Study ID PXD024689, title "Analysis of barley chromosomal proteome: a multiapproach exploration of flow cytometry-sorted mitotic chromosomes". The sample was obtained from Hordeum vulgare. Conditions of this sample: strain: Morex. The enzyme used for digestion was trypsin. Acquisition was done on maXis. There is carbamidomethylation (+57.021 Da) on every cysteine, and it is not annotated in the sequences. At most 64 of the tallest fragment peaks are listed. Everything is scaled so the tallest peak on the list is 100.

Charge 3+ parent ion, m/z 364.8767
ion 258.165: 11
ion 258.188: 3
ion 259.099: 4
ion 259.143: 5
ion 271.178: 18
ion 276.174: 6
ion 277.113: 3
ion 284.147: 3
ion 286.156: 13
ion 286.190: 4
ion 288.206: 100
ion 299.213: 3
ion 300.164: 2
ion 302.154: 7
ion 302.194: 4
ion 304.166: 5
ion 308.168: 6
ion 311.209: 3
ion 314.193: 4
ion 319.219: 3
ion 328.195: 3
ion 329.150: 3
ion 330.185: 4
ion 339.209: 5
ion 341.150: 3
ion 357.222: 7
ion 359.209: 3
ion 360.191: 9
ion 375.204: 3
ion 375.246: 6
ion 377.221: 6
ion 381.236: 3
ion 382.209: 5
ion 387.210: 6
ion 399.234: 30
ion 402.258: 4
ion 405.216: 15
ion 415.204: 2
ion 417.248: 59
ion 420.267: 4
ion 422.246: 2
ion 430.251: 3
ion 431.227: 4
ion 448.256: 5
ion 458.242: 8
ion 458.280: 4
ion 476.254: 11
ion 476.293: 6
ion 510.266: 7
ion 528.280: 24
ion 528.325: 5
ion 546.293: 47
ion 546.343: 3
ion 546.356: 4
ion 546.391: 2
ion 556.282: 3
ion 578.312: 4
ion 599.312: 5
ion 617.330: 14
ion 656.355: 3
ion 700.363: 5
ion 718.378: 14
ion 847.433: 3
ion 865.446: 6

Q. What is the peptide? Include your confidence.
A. VKFTAEELR, very high, 99%

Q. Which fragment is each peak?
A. 288.206: y2; 417.248: y3; 546.293: y4; 617.330: y5; 718.378: y6; 865.446: y7; 375.246: b3; 476.293: b4; 271.178: y2-NH3; 399.234: y3-H2O; 528.280: y4-H2O; 599.312: y5-H2O; 300.164: y5-H2O 2+; 700.363: y6-H2O; 847.433: y7-H2O; 458.280: b4-H2O; 276.174: int KF; 359.209: int KFT-H2O; 377.221: int KFT; 448.256: int KFTA